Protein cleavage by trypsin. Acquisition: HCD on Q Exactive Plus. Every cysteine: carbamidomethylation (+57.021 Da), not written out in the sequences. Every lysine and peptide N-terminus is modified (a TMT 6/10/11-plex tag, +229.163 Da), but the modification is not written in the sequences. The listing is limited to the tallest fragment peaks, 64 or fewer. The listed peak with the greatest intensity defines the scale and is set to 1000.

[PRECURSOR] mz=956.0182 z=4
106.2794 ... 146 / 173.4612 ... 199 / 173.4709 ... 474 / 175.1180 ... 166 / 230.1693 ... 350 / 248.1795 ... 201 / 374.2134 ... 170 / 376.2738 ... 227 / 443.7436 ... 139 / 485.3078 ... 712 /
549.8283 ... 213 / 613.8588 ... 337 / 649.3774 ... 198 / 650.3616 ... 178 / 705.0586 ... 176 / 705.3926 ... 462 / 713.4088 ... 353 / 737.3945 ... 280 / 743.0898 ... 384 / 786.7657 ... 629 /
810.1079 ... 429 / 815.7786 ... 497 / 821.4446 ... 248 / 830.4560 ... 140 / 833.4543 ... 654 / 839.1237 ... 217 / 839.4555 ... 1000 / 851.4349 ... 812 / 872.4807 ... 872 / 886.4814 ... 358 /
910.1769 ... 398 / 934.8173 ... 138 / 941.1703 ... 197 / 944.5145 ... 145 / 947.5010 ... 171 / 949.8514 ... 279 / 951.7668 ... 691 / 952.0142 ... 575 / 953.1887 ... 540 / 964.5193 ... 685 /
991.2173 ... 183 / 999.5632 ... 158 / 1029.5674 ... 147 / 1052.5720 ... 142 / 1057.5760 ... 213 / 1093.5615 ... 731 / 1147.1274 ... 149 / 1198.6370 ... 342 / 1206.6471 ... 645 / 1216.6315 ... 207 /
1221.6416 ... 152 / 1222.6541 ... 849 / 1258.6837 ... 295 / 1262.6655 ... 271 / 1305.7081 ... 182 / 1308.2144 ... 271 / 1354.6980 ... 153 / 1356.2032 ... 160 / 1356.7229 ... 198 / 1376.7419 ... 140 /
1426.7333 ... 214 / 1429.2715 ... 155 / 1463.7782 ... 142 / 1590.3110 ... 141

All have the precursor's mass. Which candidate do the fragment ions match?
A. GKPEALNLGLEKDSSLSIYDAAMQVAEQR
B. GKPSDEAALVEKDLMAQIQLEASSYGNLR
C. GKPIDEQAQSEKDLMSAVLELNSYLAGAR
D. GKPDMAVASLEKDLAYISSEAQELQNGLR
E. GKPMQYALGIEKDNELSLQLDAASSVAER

It is C, GKPIDEQAQSEKDLMSAVLELNSYLAGAR. In terms of matched b and y ions, the counts are 2 for A, 1 for B, 32 for C, 1 for D and 2 for E.

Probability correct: 99%
Peak assignments:
175.12	y1
374.21	y4
650.36	y6
737.39	y7
851.43	y8
964.52	y9
1093.56	y10
1206.65	y11
1305.71	y12
1376.74	y13
1463.78	y14
1198.64	y20++
1262.67	y21++
1426.73	y24++
485.31	b5++
549.83	b6++
613.86	b7++
649.38	b8++
713.41	b9++
821.44	b11++
1057.58	b13++
705.39	b13+++
743.09	b14+++
786.77	b15+++
815.78	b16+++
1258.68	b17++
839.46	b17+++
1308.21	b18++
872.48	b18+++
910.18	b19+++
1429.27	b20++
953.19	b20+++
947.50	y9-NH3
951.77	prec-NH3++++
230.17	intact tag
952.01	prec-NH3++++ M+1